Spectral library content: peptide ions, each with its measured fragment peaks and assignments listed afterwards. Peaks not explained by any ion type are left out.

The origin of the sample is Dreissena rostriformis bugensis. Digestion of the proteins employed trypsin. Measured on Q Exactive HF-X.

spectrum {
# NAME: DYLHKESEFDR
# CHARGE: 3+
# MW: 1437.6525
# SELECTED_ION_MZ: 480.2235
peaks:
102.0555  334 <imm E>
110.0717  947 <imm H>
120.0810  379 <imm F>
136.0758  746 <imm Y>
175.1193  999 <y1>
251.1032  975 <a2>
279.0988  175 <b2>
437.2151  214 <y3>
524.2466  381 <y8++>
653.2825  263 <y5>
782.3301  321 <y6>
910.4234  393 <y7>
}
How sure: almost certain, 99%

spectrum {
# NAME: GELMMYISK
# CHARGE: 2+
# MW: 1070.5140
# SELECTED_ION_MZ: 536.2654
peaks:
102.0552  193 <imm E>
129.1023  999 <y1-H2O>
130.0867  237 <y1-NH3>
136.0758  376 <imm Y>
147.1127  520 <y1>
159.0765  845 <a2>
187.0714  985 <b2>
216.1350  159 <y2-H2O>
234.1451  781 <y2>
300.1546  278 <b3>
347.2287  409 <y3>
510.2934  399 <y4>
641.3315  718 <y5>
772.3730  565 <y6>
885.4587  234 <y7>
}
How sure: almost certain, 99%

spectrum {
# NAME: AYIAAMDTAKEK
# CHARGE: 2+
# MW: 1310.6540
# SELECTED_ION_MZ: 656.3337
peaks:
104.0535  120 <imm M>
129.1023  779 <y1-H2O>
130.0861  204 <y1-NH3>
136.0757  787 <imm Y>
147.1127  347 <y1>
207.1129  796 <a2>
235.1079  999 <b2>
348.1936  383 <b3>
404.2535  119 <y3>
482.7457  107 <y9++>
576.3331  195 <y5>
647.8304  136 <prec-NH3++>
691.3629  105 <y6>
822.3975  332 <y7>
893.4427  489 <y8>
964.4766  708 <y9>
1077.5548  217 <y10>
}
How sure: almost certain, 99%